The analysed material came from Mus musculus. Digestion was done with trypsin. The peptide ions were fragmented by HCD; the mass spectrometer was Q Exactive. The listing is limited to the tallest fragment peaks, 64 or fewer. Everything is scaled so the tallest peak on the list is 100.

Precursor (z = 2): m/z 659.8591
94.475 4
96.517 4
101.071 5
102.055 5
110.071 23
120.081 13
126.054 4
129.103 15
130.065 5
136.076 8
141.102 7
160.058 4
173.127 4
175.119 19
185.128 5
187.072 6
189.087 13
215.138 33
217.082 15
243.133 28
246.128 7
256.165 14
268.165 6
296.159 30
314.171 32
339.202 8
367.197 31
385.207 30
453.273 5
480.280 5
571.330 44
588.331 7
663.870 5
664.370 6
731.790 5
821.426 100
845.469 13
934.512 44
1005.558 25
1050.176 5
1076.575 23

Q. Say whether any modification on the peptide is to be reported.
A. Yes, the peptide bears a diglycine remnant of ubiquitin on K10.

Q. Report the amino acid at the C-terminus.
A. Residue: arginine (R).

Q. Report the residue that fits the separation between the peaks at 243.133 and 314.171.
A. A difference of 71.038 is observed; it matches alanine (A), residue mass 71.037.

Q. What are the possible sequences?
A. {"ELAALYSPGK[GG]R": "near certain, 99%"}

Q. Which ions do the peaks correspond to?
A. 102.055 [a1+] | 136.076 [immonium Y] | 175.119 [y1+] | 185.128 [LA internal] | 215.138 [a2+] | 243.133 [b2+] | 256.165 [LAA internal] | 296.159 [b3-H2O+] | 314.171 [b3+] | 367.197 [b4-H2O+] | 385.207 [b4+] | 480.280 [b5-H2O+] | 571.330 [y4+] | 821.426 [y6+] | 934.512 [y7+] | 1005.558 [y8+] | 1076.575 [y9+]